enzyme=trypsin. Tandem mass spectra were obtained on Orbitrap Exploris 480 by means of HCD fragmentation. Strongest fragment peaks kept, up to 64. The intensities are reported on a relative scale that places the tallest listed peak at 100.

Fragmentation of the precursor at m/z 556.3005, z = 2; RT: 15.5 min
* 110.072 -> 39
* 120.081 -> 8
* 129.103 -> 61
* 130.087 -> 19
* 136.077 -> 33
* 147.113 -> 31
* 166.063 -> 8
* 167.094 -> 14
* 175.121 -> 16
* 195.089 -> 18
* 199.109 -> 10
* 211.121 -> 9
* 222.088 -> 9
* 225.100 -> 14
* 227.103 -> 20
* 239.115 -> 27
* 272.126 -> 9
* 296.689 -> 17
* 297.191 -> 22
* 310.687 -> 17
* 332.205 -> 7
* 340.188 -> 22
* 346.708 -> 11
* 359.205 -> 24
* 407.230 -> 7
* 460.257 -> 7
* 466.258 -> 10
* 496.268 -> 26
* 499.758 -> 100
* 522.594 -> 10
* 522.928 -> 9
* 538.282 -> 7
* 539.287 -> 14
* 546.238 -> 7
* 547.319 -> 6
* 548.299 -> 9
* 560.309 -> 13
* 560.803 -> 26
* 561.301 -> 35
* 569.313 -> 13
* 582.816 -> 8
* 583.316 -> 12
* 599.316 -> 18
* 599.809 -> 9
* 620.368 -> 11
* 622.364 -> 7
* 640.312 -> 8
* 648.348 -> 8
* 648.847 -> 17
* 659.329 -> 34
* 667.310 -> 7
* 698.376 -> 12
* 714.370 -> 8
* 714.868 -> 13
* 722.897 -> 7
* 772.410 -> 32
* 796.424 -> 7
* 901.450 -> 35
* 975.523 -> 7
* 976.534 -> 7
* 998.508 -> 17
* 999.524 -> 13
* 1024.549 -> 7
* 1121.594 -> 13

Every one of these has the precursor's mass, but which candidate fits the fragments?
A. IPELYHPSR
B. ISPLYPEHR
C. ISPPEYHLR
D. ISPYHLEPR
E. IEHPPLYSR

The peptide is IPELYHPSR (A).

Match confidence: 0.99
Annotation: 175.121 [y1]; 359.205 [y3]; 496.268 [y4]; 659.329 [y5]; 772.410 [y6]; 901.450 [y7]; 998.508 [y8]; 499.758 [y8++]; 340.188 [b3]; 640.312 [PELYH internal]; 110.072 [imm H]; 136.077 [imm Y]